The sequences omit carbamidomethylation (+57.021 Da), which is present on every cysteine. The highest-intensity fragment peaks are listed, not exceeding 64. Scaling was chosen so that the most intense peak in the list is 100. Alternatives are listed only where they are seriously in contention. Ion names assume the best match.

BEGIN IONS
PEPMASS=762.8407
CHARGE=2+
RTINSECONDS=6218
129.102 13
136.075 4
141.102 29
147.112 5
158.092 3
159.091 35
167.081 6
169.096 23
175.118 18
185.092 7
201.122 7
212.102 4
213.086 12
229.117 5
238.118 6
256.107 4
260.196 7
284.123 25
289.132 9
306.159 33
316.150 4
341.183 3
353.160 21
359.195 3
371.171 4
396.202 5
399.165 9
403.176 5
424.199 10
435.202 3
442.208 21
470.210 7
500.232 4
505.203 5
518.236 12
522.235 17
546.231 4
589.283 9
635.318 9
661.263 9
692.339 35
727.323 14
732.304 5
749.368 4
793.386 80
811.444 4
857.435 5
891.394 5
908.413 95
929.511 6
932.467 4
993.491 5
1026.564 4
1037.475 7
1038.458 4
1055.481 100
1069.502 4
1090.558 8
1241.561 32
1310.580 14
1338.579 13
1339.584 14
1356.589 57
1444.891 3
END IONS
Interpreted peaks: {"141.10": "a2", "158.09": "y1-NH3", "159.09": "imm(W)", "169.10": "b2", "175.12": "y1", "185.09": "internal-PS[Formyl]-CO", "201.12": "internal-LS", "213.09": "internal-PS[Formyl]", "284.12": "b3", "289.13": "y2-NH3", "306.16": "y2", "399.17": "internal-PS[Formyl]W", "435.20": "y3", "505.20": "y4-NH3", "522.24": "y4", "546.23": "internal-PS[Formyl]WF", "635.32": "y5", "661.26": "internal-PS[Formyl]WFD", "692.34": "y6", "727.32": "y12(2+)", "732.30": "b6", "793.39": "y7", "891.39": "y8-NH3", "908.41": "y8", "1037.48": "y9-H2O", "1038.46": "y9-NH3", "1055.48": "y9", "1241.56": "y10", "1338.58": "y11-H2O", "1339.58": "y11-H2O isotope", "1356.59": "y11"}
Best hit: APS[Formyl]WFDTGLSEMR (0.90)
Monoisotopic mass: 1523.6715 Da | Explained intensity: 76% | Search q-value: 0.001 | Protein: Alpha-crystallin B chain (CRYAB, P02511) | Position in protein: 57-69 | Species: Homo sapiens | Precursor neutral mass: 1523.667 Da | Residues the ladder does not order: none

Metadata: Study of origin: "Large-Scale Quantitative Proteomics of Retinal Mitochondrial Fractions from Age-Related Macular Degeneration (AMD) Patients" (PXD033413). Sampled organism(s): Homo sapiens. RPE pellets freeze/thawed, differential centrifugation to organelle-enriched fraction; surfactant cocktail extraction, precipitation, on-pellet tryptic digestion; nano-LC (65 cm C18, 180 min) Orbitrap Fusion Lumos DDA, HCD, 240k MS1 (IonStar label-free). Sample conditions: material: retinal pigment epithelium, organelle-enriched fraction; clinical group: no AMD (Minnesota Grading System stage 1). For digestion, trypsin was used. Instrument used: Orbitrap Fusion Lumos.